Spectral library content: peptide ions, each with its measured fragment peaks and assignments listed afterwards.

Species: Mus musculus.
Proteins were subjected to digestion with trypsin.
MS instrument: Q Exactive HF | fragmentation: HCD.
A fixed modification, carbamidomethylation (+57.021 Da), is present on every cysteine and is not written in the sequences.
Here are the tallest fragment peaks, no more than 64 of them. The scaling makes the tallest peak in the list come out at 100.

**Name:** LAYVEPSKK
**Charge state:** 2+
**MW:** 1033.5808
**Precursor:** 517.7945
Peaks
- 120.081=2
- 129.102=37 y1-H2O+
- 130.086=12 y1-NH3+
- 136.075=100 imm Y
- 147.112=12 y1+
- 156.076=2
- 157.097=2 internal PS-CO
- 157.133=72 a2+
- 158.092=2
- 171.113=4
- 173.127=7
- 175.120=7
- 185.092=6 internal PS
- 185.128=36 b2+
- 198.124=2 internal SK-H2O
- 201.123=3 internal VE-CO
- 207.112=13 internal AY-CO
- 216.133=17 internal SK
- 219.149=2
- 222.526=4
- 223.155=5
- 226.118=3
- 227.114=8
- 229.117=4 internal VE
- 235.107=7 internal AY
- 235.143=36 internal YV-CO
- 244.139=4
- 246.155=25
- 251.151=2
- 257.196=2 y2-H2O+
- 258.144=4
- 260.195=2
- 263.137=14 internal YV
- 275.206=11 y2+
- 295.175=2 internal PSK-H2O
- 299.059=4
- 303.170=5
- 313.186=34 internal PSK
- 331.196=2
- 334.176=4 internal AYV
- 347.227=2
- 348.190=11 b3+
- 362.238=5 y3+
- 392.181=4 internal YVE
- 419.263=2
- 425.733=6 y7++
- 441.281=7 y4-H2O+
- 442.226=3 internal EPSK
- 459.216=2
- 459.290=79 y4+
- 461.252=2 y8++
- 570.323=28 y5-H2O+
- 588.331=25 y5+
- 645.333=2
- 646.336=5
- 647.337=5
- 687.400=30 y6+
- 787.380=4
- 788.373=12
- 790.394=7
- 849.428=6
- 850.462=49 y7+
- 921.499=28 y8+
- 921.691=2
Estimated probability: 0.99

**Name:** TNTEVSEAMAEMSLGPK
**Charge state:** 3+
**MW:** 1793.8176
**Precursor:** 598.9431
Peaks
- 120.080=66
- 127.086=28
- 129.065=8
- 129.102=100 y1-H2O+
- 130.086=28 y1-NH3+
- 136.075=34
- 147.112=56 y1+
- 155.081=19
- 167.080=7
- 171.111=7
- 173.091=18
- 173.128=8
- 175.089=24
- 175.118=22
- 185.164=23
- 199.070=26 b2-NH3+
- 199.179=19
- 201.086=32
- 201.122=54
- 213.085=10
- 213.159=9
- 215.138=11
- 216.097=27 b2+
- 217.081=19
- 229.117=28
- 231.095=20
- 231.170=12
- 243.133=22
- 244.163=29 y2+
- 245.075=11
- 256.092=10
- 260.194=31
- 288.117=9 internal SEA
- 301.186=70 y3+
- 304.965=24
- 322.187=9
- 326.142=8
- 341.181=26
- 369.174=70
- 386.209=11
- 414.270=20 y4+
- 416.283=10
- 417.122=7
- 428.174=11 b4-H2O+
- 439.225=8
- 446.186=9 b4+
- 501.305=35 y5+
- 528.227=8 b5-NH3+
- 632.340=46 y6+
- 660.356=7
- 665.325=8
- 682.347=52
- 740.360=8
- 743.318=11 b7-H2O+
- 761.384=64 y7+
- 775.381=37
- 795.433=18
- 803.454=11
- 815.342=9 b8-NH3+
- 832.421=84 y8+
- 888.460=41
- 963.465=12 y9+
- 964.448=7
- 1001.548=9
Estimated probability: 0.99

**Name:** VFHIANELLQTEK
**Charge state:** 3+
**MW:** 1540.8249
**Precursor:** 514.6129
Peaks
- 120.080=68 imm F
- 129.102=55 y1-H2O+
- 130.065=12
- 130.086=28 y1-NH3+
- 131.117=14
- 136.075=51
- 140.070=12
- 143.117=19
- 147.112=55 y1+
- 159.090=17
- 173.128=15
- 175.118=44
- 185.091=15
- 185.165=11
- 197.128=11
- 199.180=20 internal LL-CO
- 201.122=18
- 203.102=30 internal TE-CO
- 212.102=13 internal QT-H2O
- 213.085=10 internal TE-H2O
- 223.154=14 internal HI-CO
- 225.123=11
- 227.174=14 internal LL
- 230.113=10 internal QT
- 231.096=48 internal TE
- 242.149=29 internal LQ
- 244.091=12 internal NE
- 251.149=16 internal HI
- 256.143=22
- 258.144=22 y2-H2O+
- 272.170=15
- 276.155=15 y2+
- 284.138=11
- 285.132=26 internal FH
- 325.187=10 internal LQT-H2O
- 343.196=10 internal LQT
- 377.201=58 y3+
- 384.201=87 b3+
- 398.212=22
- 440.241=11
- 442.274=11
- 460.286=11
- 470.224=11
- 487.248=30 y4-H2O+
- 488.233=42 y4-NH3+
- 497.287=29 b4+
- 505.261=35 y4+
- 565.274=12
- 568.321=24 b5+
- 573.371=22
- 583.310=16
- 600.329=10 y5-H2O+
- 618.343=100 y5+
- 644.369=10
- 682.363=23 b6+
- 686.451=24
- 730.380=11
- 731.416=20
- 745.415=40
- 783.414=10 a7+
- 794.381=10 b7-NH3+
- 799.546=16
- 811.407=61 b7+
- 924.481=10 b8+
Estimated probability: 0.99